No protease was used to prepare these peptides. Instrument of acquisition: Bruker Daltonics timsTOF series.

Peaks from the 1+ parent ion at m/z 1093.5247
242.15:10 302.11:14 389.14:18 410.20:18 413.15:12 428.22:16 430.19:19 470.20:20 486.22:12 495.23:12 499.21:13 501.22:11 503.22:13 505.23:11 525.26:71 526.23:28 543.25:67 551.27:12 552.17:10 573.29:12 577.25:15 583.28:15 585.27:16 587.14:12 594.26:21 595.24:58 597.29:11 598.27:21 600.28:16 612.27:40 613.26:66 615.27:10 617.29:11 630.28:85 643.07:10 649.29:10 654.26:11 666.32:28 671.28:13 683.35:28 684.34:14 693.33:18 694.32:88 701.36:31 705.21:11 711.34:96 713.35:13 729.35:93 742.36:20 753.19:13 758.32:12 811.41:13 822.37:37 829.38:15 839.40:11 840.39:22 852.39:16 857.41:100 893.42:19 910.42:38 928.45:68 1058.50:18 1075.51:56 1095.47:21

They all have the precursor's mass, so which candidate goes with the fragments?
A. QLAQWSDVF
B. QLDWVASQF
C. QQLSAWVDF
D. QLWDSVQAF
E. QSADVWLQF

D, i.e. QLWDSVQAF. Looking at matched b and y ions, we get 4 for A, 6 for B, 1 for C, 10 for D and 2 for E.

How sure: 99%
What each peak is:
mz,ion
551.27,y5
666.32,y6
852.39,y7
242.15,b2
428.22,b3
543.25,b4
630.28,b5
729.35,b6
857.41,b7
928.45,b8
649.29,y6-17
525.26,b4-18
526.23,b4-17
612.27,b5-18
613.26,b5-17
711.34,b6-18
839.40,b7-18
840.39,b7-17
910.42,b8-18
701.36,a6
1075.51,parent-18
302.11,int. WD
389.14,int. WDS
430.19,int. DSVQ